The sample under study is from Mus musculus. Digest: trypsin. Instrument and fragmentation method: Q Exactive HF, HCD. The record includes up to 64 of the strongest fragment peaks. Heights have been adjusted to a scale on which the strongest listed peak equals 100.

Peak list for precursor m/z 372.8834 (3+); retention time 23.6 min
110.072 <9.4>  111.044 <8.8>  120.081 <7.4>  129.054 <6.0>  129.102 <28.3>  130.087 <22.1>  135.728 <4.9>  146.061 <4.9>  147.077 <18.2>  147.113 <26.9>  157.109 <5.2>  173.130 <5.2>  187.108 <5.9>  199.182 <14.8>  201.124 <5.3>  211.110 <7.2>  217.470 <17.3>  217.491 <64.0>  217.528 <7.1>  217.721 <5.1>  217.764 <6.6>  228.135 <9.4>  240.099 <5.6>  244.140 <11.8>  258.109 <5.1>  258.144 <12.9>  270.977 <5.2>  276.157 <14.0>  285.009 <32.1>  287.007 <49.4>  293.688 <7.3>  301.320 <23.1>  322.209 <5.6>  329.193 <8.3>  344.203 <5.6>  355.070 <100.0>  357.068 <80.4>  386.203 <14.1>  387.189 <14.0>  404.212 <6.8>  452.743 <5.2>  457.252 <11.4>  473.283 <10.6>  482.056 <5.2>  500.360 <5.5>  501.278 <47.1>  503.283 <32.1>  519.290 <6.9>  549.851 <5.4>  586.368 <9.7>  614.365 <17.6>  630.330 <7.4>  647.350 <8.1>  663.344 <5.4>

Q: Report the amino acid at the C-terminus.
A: Lysine, i.e. K.

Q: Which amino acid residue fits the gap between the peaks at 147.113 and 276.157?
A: Gap 129.044: glutamate (E), residue mass 129.043.

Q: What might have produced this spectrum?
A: SRVTGIVQEK [99%]

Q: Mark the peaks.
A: y1-H2O = 129.10 | y1-NH3 = 130.09 | y1 = 147.11 | b2 = 244.14 | y2-H2O = 258.14 | y2 = 276.16 | y3-H2O = 386.20 | y3-NH3 = 387.19 | y3 = 404.21 | a5 = 473.28 | b5 = 501.28 | y4 = 503.28 | a6 = 586.37 | b6 = 614.37

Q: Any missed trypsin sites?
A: 1, C-terminal to R2.

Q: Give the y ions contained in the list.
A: y1, y2, y3 and y4.

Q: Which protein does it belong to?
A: E3 ubiquitin-protein ligase RNF123 (Rnf123, Q5XPI3), residues 24 to 33.

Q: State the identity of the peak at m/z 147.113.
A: Ion: y1. m/z: 147.113. Corresponds to the last residue (K), charge 1+.